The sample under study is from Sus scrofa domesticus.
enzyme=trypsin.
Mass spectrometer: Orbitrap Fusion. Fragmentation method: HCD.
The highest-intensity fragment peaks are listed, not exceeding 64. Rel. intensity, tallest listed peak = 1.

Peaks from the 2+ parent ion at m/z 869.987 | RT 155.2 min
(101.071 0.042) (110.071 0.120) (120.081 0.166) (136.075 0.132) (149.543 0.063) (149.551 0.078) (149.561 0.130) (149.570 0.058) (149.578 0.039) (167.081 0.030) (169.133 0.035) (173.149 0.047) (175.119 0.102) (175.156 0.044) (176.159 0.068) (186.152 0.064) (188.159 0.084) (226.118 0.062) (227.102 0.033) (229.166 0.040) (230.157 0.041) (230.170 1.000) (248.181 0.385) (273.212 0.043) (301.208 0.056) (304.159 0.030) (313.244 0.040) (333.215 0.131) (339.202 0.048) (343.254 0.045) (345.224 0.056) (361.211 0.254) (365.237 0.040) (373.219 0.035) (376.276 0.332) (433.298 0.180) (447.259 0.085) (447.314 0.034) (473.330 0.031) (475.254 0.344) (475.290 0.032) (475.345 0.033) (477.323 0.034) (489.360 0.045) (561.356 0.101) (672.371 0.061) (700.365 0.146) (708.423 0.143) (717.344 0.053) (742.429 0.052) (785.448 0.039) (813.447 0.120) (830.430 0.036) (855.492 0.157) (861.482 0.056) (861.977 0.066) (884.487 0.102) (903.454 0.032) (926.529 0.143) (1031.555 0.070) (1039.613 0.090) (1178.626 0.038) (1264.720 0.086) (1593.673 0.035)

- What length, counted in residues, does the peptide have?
  Number of residues: 11.

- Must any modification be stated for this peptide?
  Yes, specifically a TMT 6/10/11-plex tag on the N-terminus and a TMT 6/10/11-plex tag on K11.

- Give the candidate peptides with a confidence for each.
  1. [+229.1629]-MNPQLAFFQGK[+229.1629] 0.99

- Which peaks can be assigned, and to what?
  m/z 101.07: Q immonium
m/z 120.08: F immonium
m/z 226.12: PQ internal
m/z 230.17: cleaved tag
m/z 333.22: a1
m/z 339.20: PQL internal
m/z 361.21: b1
m/z 376.28: y1
m/z 433.30: y2
m/z 447.26: a2
m/z 475.25: b2
m/z 561.36: y3
m/z 672.37: a4
m/z 700.37: b4
m/z 708.42: y4
m/z 785.45: a5
m/z 813.45: b5
m/z 855.49: y5
m/z 861.48: prec-NH3(2+)
m/z 861.98: prec-NH3(2+) M+1
m/z 884.49: b6
m/z 926.53: y6
m/z 1031.56: b7
m/z 1039.61: y7
m/z 1178.63: b8
m/z 1264.72: y9